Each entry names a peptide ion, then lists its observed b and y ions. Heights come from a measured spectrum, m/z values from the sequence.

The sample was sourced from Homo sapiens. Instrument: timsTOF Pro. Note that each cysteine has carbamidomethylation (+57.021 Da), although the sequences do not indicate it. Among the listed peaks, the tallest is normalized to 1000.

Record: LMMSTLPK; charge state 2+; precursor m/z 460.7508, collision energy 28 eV
(244.166 : 1000) [y2+]
(376.172 : 326) [b3+]
(458.297 : 563) [y4+]
(545.329 : 622) [y5+]
(564.252 : 496) [b5+]
(676.370 : 556) [y6+]
(677.336 : 452) [b6+]
(807.410 : 378) [y7+]

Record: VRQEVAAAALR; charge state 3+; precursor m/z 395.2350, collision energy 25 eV
(288.203 : 855) [y2+]
(359.240 : 500) [y3+]
(384.235 : 1000) [b3+]
(430.277 : 879) [y4+]
(501.314 : 693) [y5+]
(513.278 : 831) [b4+]
(572.352 : 314) [y6+]
(612.346 : 508) [b5+]
(671.420 : 758) [y7+]
(683.383 : 1000) [b6+]
(754.421 : 629) [b7+]

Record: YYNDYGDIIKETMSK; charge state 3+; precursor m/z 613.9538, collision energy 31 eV
(327.134 : 662) [b2+]
(365.185 : 669) [y3+]
(441.177 : 323) [b3+]
(466.233 : 728) [y4+]
(556.204 : 353) [b4+]
(561.297 : 816) [y10++]
(595.276 : 471) [y5+]
(642.829 : 676) [y11++]
(700.342 : 529) [y12++]
(723.371 : 1000) [y6+]
(757.364 : 676) [y13++]
(836.455 : 949) [y7+]
(838.895 : 713) [y14++]
(949.539 : 507) [y8+]
(1064.566 : 596) [y9+]
(1121.587 : 559) [y10+]

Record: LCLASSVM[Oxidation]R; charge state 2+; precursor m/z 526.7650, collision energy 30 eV
(274.122 : 620) [b2+]
(387.206 : 160) [b3+]
(508.255 : 333) [y4+]
(595.287 : 405) [y5+]
(632.307 : 257) [b6+]
(666.324 : 1000) [y6+]
(779.408 : 468) [y7+]
(939.439 : 228) [y8+]

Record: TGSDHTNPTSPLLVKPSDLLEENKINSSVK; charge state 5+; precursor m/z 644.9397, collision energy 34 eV
(246.108 : 343) [b3+]
(246.181 : 781) [y2+]
(333.213 : 848) [y3+]
(357.146 : 505) [b7++]
(388.237 : 857) [y7++]
(405.672 : 752) [b8++]
(420.245 : 819) [y4+]
(456.196 : 619) [b9++]
(498.194 : 409) [b5+]
(499.712 : 914) [b10++]
(509.780 : 791) [y9++]
(534.288 : 619) [y5+]
(548.239 : 771) [b11++]
(574.301 : 619) [y10++]
(599.242 : 533) [b6+]
(630.843 : 448) [y11++]
(647.372 : 800) [y6+]
(687.385 : 876) [y12++]
(713.285 : 905) [b7+]
(775.467 : 600) [y7+]
(788.415 : 495) [y14++]
(810.338 : 86) [b8+]
(823.431 : 400) [b16++]
(836.941 : 819) [y15++]
(889.510 : 267) [y8+]
(911.385 : 1000) [b9+]
(924.460 : 600) [b18++]
(950.523 : 771) [y17++]
(998.417 : 495) [b10+]
(1007.065 : 705) [y18++]
(1018.553 : 390) [y9+]
(1063.607 : 686) [y19++]
(1147.595 : 486) [y10+]
(1166.587 : 190) [b22++]
(1260.679 : 428) [y11+]
(1488.790 : 219) [y13+]
(1672.875 : 562) [y15+]

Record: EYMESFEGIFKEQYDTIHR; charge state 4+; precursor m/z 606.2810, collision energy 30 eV
(312.178 : 540) [y2+]
(321.172 : 699) [y5++]
(402.704 : 773) [y6++]
(424.154 : 199) [b3+]
(425.262 : 568) [y3+]
(526.310 : 1000) [y4+]
(595.302 : 898) [y9++]
(640.228 : 290) [b5+]
(641.337 : 642) [y5+]
(668.836 : 835) [y10++]
(681.308 : 375) [b11++]
(725.378 : 500) [y11++]
(753.889 : 392) [y12++]
(804.400 : 557) [y6+]
(818.410 : 472) [y13++]
(891.944 : 494) [y14++]
(932.458 : 295) [y7+]
(935.460 : 341) [y15++]
(1061.501 : 335) [y8+]
(1189.596 : 284) [y9+]
(1336.664 : 273) [y10+]